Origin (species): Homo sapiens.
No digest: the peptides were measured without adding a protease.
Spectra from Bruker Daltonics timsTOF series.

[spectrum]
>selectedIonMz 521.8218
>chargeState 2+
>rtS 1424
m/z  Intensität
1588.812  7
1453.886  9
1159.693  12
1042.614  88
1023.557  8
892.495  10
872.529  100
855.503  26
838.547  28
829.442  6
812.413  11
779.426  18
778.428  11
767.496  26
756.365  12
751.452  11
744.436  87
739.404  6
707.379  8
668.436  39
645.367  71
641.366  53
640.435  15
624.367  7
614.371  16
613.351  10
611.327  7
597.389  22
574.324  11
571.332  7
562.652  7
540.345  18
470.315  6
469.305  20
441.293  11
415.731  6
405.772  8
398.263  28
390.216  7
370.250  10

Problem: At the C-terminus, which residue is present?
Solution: W, that is, tryptophan.

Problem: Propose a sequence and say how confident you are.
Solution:
* AVKVAKGLAW - very high

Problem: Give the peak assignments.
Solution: 574.324 -> y5; 645.367 -> y6; 744.436 -> y7; 872.529 -> y8; 398.263 -> b4; 469.305 -> b5; 597.389 -> b6; 767.496 -> b8; 838.547 -> b9; 855.503 -> y8-NH3; 1042.614 -> parent; 470.315 -> b5 isotope